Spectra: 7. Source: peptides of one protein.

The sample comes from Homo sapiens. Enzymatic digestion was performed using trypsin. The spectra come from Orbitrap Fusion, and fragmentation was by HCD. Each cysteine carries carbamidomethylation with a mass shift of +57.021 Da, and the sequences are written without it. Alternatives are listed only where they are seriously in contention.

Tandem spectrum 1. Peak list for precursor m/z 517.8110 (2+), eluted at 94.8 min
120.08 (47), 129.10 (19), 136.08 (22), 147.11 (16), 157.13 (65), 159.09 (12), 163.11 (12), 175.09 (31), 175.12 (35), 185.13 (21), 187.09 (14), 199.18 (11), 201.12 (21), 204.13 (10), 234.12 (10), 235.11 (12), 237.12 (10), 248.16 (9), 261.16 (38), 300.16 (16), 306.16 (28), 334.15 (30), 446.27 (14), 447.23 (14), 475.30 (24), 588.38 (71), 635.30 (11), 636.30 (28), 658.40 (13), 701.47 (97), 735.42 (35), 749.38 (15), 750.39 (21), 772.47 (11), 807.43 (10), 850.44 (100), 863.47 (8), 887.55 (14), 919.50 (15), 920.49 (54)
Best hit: FWLLATKR
Chance of being right: 0.98
Close rivals: none
Ions assigned: 120.08: imm F, 159.09: imm W, 175.12: y1, 306.16: a2, 334.15: b2, 447.23: b3, 475.30: y4, 588.38: y5, 701.47: y6, 887.55: y7

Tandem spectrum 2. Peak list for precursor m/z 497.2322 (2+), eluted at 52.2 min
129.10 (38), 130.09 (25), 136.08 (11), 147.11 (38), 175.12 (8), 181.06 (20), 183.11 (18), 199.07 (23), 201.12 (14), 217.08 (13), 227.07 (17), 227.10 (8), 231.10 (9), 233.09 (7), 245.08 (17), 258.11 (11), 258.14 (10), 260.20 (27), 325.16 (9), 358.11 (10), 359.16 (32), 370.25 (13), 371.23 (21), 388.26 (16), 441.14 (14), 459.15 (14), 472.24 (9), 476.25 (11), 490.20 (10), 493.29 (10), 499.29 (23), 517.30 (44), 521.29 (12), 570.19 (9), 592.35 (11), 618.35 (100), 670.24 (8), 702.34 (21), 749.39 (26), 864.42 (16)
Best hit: EDMTEQIK
Chance of being right: 0.99
Close rivals: none
Ions assigned: 129.10: y1-H2O, 130.09: y1-NH3, 147.11: y1, 217.08: a2, 227.07: b2-H2O, 231.10: TE internal, 233.09: MT internal, 245.08: b2, 260.20: y2, 358.11: b3-H2O, 359.16: TEQ internal, 370.25: y3-H2O, 371.23: y3-NH3, 388.26: y3, 459.15: b4-H2O, 472.24: TEQI internal, 490.20: MTEQ internal, 499.29: y4-H2O, 517.30: y4, 618.35: y5, 749.39: y6, 864.42: y7

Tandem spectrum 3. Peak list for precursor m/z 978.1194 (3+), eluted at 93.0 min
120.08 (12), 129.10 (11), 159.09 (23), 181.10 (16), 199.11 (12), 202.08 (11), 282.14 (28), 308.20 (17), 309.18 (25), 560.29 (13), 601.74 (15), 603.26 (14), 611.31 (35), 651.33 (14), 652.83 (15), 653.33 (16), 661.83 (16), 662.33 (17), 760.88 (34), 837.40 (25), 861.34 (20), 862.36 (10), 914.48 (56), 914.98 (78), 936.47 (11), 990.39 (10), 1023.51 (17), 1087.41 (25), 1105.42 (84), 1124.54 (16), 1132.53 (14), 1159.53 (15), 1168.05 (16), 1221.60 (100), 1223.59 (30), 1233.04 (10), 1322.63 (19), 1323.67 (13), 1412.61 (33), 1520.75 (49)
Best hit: DETKEEEEDPPLPTTPTSVNYHFTR
Chance of being right: 0.99
Close rivals: none
Ions assigned: 120.08: imm F, 181.10: PT-H2O internal, 199.11: PT internal, 308.20: PPL internal, 560.29: y4, 601.74: b10++, 603.26: b5, 611.31: y10++, 652.83: y11-H2O++, 653.33: y11-H2O++ 13C, 661.83: y11++, 662.33: y11++ 13C, 760.88: y13++, 837.40: y6, 861.34: b7, 914.48: y16++, 914.98: y16++ 13C, 936.47: y7, 990.39: b8, 1023.51: y8, 1087.41: b9-H2O, 1105.42: b9, 1221.60: y10, 1412.61: b12, 1520.75: y13

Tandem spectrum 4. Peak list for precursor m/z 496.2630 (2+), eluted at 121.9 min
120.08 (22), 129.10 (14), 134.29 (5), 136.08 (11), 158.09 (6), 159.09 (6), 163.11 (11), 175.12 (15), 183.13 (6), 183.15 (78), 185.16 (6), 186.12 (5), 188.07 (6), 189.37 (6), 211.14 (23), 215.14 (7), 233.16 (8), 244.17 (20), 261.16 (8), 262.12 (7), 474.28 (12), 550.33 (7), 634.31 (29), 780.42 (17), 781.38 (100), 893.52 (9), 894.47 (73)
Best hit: PLFCWLR
Chance of being right: 0.99
Close rivals: none
Ions assigned: 120.08: imm F, 158.09: y1-NH3, 159.09: imm W, 175.12: y1, 183.15: a2, 211.14: b2, 233.16: LF-CO internal, 261.16: LF internal, 474.28: y3, 634.31: y4, 781.38: y5, 894.47: y6

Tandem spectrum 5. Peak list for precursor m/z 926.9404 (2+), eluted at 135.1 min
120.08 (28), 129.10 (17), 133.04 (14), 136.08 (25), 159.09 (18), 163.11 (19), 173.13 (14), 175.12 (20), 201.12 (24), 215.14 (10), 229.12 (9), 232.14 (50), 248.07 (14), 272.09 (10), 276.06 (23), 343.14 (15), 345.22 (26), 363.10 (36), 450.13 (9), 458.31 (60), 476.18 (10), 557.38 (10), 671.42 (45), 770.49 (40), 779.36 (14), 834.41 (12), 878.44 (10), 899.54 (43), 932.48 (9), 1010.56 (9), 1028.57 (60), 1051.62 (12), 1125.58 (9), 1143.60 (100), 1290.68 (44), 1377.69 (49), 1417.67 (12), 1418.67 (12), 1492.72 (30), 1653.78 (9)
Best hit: ISCDSFDEEVNVLIGR
Chance of being right: 0.99
Close rivals: none
Ions assigned: 120.08: imm F, 133.04: imm C(cam), 173.13: a2, 175.12: y1, 201.12: b2, 229.12: EV internal, 232.14: y2, 248.07: SC internal, 276.06: CD internal, 343.14: b3-H2O, 345.22: y3, 363.10: SCD internal, 450.13: SCDS internal, 458.31: y4, 476.18: b4, 557.38: y5, 671.42: y6, 770.49: y7, 899.54: y8, 1010.56: y9-H2O, 1028.57: y9, 1125.58: y10-H2O, 1143.60: y10, 1290.68: y11, 1377.69: y12, 1492.72: y13

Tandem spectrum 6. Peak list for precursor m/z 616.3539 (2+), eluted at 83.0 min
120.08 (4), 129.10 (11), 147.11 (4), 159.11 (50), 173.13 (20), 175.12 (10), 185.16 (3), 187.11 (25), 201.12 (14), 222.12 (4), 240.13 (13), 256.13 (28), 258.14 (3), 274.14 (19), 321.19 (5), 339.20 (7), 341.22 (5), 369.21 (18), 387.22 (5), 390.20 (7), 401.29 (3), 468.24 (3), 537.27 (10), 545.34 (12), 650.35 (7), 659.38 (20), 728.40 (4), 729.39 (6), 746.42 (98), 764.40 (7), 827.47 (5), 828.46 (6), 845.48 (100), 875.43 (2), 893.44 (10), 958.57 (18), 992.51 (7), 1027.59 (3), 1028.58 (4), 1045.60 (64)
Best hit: SVSIVSNGSLIR
Chance of being right: 0.99
Close rivals: none
Ions assigned: 159.11: a2, 173.13: SI-CO internal, 175.12: y1, 187.11: b2, 201.12: SI internal, 240.13: GSL-H2O internal, 256.13: b3-H2O, 258.14: GSL internal, 274.14: b3, 321.19: y6-H2O++, 369.21: b4-H2O, 387.22: b4, 401.29: y3, 545.34: y5, 659.38: y6, 728.40: y7-H2O, 729.39: y7-NH3, 746.42: y7, 827.47: y8-H2O, 828.46: y8-NH3, 845.48: y8, 958.57: y9, 1027.59: y10-H2O, 1045.60: y10

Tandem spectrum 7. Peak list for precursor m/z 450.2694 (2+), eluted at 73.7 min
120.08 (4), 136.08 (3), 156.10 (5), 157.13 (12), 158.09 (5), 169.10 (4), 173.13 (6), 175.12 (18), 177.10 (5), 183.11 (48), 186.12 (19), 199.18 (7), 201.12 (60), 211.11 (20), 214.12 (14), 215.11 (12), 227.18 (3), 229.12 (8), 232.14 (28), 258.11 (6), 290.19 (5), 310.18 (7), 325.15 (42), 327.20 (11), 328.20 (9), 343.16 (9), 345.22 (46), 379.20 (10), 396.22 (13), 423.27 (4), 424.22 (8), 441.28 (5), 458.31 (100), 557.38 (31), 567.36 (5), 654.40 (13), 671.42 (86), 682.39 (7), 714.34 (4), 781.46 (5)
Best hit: EVNVLIGR
Chance of being right: 0.99
Close rivals: none
Ions assigned: 158.09: y1-NH3, 175.12: y1, 186.12: VN-CO internal, 199.18: LI-CO internal, 201.12: a2, 211.11: b2-H2O, 214.12: VN internal, 215.11: y2-NH3, 227.18: LI internal, 229.12: b2, 232.14: y2, 325.15: b3-H2O, 327.20: NVL internal, 328.20: y3-NH3, 343.16: b3, 345.22: y3, 424.22: b4-H2O, 441.28: y4-NH3, 458.31: y4, 557.38: y5, 654.40: y6-NH3, 671.42: y6

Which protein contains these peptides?
S-adenosylmethionine-dependent nucleotide dehydratase RSAD2 (RSAD2, Q8WXG1).

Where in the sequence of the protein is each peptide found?
PLFCWLR (30-36), FWLLATKR (39-46), DETKEEEEDPPLPTTPTSVNYHFTR (57-81), SVSIVSNGSLIR (151-162), ISCDSFDEEVNVLIGR (178-193), EVNVLIGR (186-193), EDMTEQIK (231-238).

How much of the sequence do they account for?
The peptides include 76 of the 361 residues of the protein (21%).